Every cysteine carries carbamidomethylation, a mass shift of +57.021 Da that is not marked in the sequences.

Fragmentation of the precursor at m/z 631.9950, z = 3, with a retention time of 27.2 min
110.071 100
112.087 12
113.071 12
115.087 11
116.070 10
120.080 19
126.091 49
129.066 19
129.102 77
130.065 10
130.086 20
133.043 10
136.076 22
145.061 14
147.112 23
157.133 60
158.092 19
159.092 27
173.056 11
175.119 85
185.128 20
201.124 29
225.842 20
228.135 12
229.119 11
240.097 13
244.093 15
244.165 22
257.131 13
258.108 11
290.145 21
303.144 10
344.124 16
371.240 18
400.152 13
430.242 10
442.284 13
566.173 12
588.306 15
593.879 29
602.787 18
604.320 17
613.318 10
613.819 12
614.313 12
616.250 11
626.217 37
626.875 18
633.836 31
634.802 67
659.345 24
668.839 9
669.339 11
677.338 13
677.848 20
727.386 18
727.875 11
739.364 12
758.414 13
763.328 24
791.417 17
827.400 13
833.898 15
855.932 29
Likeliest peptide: AIEQVQTQTHVASAPASR [90%]
Mods: none; Theoretical neutral mass: 1892.9704 Da; Share of listed intensity explained: 31%; Taxon: Homo sapiens; Specificity: one end was not made by the enzyme
What each peak is: 110.071 -> Imm-H, 175.119 -> y1, 157.133 -> a2, 659.345 -> y7, 185.128 -> b2, 158.092 -> y1-NH3, 604.320 -> y12-H2O++, 588.306 -> y6, 677.338 -> y13++, 758.414 -> y8, 613.819 -> y12++ isotope, 112.087 -> Imm-R-NH3, 669.339 -> y13-NH3++ isotope, 613.318 -> y12++, 430.242 -> y4, 668.839 -> y13-NH3++

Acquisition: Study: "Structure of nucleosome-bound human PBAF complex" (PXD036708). The sample was prepared from Homo sapiens. Experimental condition: strain: Expi293F; material: purified recombinant PBAF complex bound to acetylated nucleosome; treatment: DSS cross-linking with ADP-BeF3. Digestion of the proteins employed trypsin. Note that the data were acquired on Q Exactive with HCD fragmentation.